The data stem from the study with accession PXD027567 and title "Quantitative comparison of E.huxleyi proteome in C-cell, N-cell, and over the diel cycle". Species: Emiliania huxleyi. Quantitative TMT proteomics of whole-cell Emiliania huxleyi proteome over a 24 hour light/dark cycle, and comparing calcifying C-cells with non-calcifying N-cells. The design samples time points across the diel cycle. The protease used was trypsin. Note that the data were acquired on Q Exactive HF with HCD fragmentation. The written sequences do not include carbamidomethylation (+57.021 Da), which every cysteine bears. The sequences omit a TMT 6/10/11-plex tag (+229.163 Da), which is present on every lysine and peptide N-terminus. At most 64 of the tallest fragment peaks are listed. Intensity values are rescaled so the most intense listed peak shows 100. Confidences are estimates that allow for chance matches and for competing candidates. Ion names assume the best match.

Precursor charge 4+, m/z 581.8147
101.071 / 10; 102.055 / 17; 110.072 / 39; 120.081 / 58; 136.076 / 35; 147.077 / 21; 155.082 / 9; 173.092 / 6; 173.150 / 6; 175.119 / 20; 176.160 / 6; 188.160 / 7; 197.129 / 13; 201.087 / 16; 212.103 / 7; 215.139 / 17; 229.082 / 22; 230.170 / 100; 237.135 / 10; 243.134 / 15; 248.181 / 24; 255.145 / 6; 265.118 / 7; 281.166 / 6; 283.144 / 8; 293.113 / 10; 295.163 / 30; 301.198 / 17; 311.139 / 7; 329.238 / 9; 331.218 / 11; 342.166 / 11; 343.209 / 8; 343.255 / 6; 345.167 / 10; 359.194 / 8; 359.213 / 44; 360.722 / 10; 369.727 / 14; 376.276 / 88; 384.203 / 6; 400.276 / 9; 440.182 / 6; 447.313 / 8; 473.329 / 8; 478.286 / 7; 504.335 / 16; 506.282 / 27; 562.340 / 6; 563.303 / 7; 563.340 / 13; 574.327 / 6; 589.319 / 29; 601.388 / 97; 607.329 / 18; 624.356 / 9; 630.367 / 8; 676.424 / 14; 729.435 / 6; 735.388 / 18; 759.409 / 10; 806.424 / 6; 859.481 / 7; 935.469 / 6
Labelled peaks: 101.071 = immonium Q, 102.055 = immonium E, 110.072 = immonium H, 120.081 = immonium F, 136.076 = immonium Y, 173.092 = internal AE-28, 201.087 = internal AE, 215.139 = internal EI-28, 230.170 = intact tag, 237.135 = internal VH, 243.134 = internal EI, 265.118 = internal EY-28, 283.144 = internal YF-28, 293.113 = internal EY, 301.198 = y3^2+, 311.139 = internal YF, 331.218 = a1, 359.213 = b1, 369.727 = y4^2+, 376.276 = y1, 384.203 = internal FVH, 440.182 = internal EYF, 478.286 = a2, 504.335 = y2, 506.282 = b2, 574.327 = y7^2+, 589.319 = b3-18, 601.388 = y3, 607.329 = b3, 735.388 = b4, 806.424 = b5, 935.469 = b6
Proposed peptide: EFTQAEIEYFVHPQK
How sure: firm, 99%
Mods: only the fixed ones | Precursor error: +1.8 ppm | Matched intensity: 69% | Residues whose order the peaks leave open: I7-E8, Y9-V11